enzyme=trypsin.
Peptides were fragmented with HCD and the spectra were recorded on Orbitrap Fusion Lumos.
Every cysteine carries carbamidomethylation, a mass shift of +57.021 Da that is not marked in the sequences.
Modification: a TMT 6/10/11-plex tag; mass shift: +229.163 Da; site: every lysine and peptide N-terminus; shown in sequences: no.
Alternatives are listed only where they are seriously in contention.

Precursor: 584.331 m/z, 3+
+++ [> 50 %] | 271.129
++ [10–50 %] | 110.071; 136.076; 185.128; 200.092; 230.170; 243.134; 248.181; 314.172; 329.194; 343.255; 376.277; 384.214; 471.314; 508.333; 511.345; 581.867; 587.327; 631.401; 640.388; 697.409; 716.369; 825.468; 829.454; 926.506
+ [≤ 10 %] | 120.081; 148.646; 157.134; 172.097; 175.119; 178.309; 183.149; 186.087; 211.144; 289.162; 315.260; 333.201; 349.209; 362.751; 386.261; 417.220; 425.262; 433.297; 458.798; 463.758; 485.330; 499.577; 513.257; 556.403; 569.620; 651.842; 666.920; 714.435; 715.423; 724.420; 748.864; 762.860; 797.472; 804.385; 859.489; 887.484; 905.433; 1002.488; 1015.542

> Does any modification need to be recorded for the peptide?
The answer is no.

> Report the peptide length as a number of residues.
15 residues long.

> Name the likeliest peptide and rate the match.
LPAEGQPLEGLQGGR - highly likely, 90%

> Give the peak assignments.
| m/z | ion |
|---|---|
| 175.119 | y_1 |
| 230.170 | cleaved tag |
| 289.162 | y_3 |
| 315.260 | a_1 |
| 343.255 | b_1 |
| 417.220 | y_4 |
| 463.758 | y_9(2+) |
| 511.345 | b_3 |
| 587.327 | y_6 |
| 640.388 | b_4 |
| 697.409 | b_5 |
| 716.369 | y_7 |
| 797.472 | a_6 |
| 825.468 | b_6 |
| 829.454 | y_8 |
| 926.506 | y_9 |

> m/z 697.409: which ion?
m/z: 697.409 | Ion: b_5 | Description: the first 5 residues (LPAEG), charge 1+

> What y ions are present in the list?
y1, y3, y4, y6, y7, y8 and y9.

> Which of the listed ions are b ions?
b1, b3, b4, b5 and b6.

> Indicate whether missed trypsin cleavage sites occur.
No site was missed.